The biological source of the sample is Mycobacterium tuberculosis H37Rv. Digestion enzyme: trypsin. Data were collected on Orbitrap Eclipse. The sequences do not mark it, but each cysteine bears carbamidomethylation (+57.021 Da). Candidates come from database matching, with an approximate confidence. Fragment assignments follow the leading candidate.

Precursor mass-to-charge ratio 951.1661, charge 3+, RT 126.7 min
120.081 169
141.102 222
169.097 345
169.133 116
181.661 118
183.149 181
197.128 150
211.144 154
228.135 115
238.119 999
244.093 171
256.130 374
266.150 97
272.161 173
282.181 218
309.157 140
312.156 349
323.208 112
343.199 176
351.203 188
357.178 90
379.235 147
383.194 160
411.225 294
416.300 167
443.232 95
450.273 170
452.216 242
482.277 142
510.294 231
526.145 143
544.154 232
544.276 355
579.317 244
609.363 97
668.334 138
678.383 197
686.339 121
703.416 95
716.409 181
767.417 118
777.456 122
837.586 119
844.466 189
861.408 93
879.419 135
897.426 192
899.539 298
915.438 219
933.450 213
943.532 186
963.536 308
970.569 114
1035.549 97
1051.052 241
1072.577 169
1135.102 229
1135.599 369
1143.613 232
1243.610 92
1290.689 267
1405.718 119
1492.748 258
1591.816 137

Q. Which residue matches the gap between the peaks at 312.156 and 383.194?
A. Spacing 71.038 -> alanine (A), residue mass 71.037.

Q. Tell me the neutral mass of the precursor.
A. 2850.476 Da, i.e. (m/z − 1.00728) × 3.

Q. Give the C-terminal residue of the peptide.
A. Arginine [R].

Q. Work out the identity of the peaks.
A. 416.300 (y3 +KLR) | 716.409 (y6 +GQD) | 844.466 (y7 +Q) | 943.532 (y8 +V) | 1072.577 (y9 +E) | 1143.613 (y10 +A) | 1290.689 (y11 +F) | 1405.718 (y12 +D) | 1492.748 (y13 +S) | 1591.816 (y14 +V) | 1051.052 (y19++) | 1135.102 (y21++ +PA) | 312.156 (b3 +(+42.01)-TAP) | 383.194 (b4 +A) | 452.216 (b5-H2O) | 238.119 (int. PAS-H2O) | 256.130 (int. PAS) | 266.150 (int. PAP) | 272.161 (int. ASL) | 282.181 (int. LPA) | 357.178 (int. EVQ) | 379.235 (int. LPAP) | 411.225 (int. PLAE) | 450.273 (int. PAPLA) | 510.294 (int. PLAEV) | 579.317 (int. PAPLAE) | 609.363 (int. PLAEVV) | 120.081 (immonium F) | 1135.599 (y21++ isotope)

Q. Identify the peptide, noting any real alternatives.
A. (+42.01)-TAPASLPAPLAEVVSDFAEVQGQDKLR (very strong)

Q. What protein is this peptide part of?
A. Uncharacterized SufE-like protein Rv3284 (Rv3284, P9WGC3), residues 2 to 28.

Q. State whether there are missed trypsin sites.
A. n = 1; after K25.

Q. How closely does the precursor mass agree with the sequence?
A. Calculation gives m/z 951.1661, hence an error of 0.0 ppm.